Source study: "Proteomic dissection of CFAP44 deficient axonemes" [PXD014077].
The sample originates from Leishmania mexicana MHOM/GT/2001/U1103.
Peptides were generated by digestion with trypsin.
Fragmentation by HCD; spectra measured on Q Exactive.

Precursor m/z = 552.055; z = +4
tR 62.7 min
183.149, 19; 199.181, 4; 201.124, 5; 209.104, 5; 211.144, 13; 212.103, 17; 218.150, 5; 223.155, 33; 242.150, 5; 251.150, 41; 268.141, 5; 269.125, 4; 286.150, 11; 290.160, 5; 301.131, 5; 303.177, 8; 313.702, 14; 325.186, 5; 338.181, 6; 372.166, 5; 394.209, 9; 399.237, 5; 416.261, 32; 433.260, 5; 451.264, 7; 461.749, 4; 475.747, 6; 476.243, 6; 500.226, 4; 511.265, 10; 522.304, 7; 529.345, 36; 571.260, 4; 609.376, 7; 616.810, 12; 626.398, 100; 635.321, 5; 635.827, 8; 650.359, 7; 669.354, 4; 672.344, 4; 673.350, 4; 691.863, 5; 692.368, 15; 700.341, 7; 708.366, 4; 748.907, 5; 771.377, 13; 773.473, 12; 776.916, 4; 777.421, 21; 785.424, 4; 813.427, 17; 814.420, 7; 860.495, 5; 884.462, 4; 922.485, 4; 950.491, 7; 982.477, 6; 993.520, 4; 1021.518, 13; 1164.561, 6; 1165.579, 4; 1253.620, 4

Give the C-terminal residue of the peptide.
Arginine, R.

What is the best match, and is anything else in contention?
HLSIAQYHAPNLSFPLLQR
ID confidence: 99%

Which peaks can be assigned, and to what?
183.15 is int. PL-CO; 201.12 is int. LS; 209.10 is int. HA; 211.14 is int. PL; 212.10 is int. PN; 223.16 is a2; 242.15 is int. LQ; 251.15 is b2; 286.15 is y2-NH3; 301.13 is int. YH; 303.18 is y2; 313.70 is y5++; 325.19 is int. PNL; 338.18 is b3; 372.17 is int. YHA; 399.24 is y3-NH3; 416.26 is y3; 433.26 is b4-H2O; 451.26 is b4; 475.75 is b8++; 500.23 is int. AQYH; 511.27 is b9++; 522.30 is b5; 529.35 is y4; 609.38 is y5-NH3; 616.81 is b11++; 626.40 is y5; 650.36 is b6; 673.35 is b12++; 708.37 is b13-NH3++; 773.47 is y6; 785.42 is a7; 813.43 is b7; 860.50 is y7; 922.49 is a8; 950.49 is b8; 993.52 is a9; 1021.52 is b9

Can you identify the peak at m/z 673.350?
Assignment for m/z 673.350: b12++, i.e. the first 12 residues (HLSIAQYHAPNL), charge 2+.

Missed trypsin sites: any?
Zero missed sites.

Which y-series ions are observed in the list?
y2, y3, y4, y5, y6 and y7.

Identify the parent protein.
60S ribosomal protein L18a (LMXM_34_0600, E9B5U1), residues 138 to 156; the same sequence is also encoded elsewhere (other genes: 1).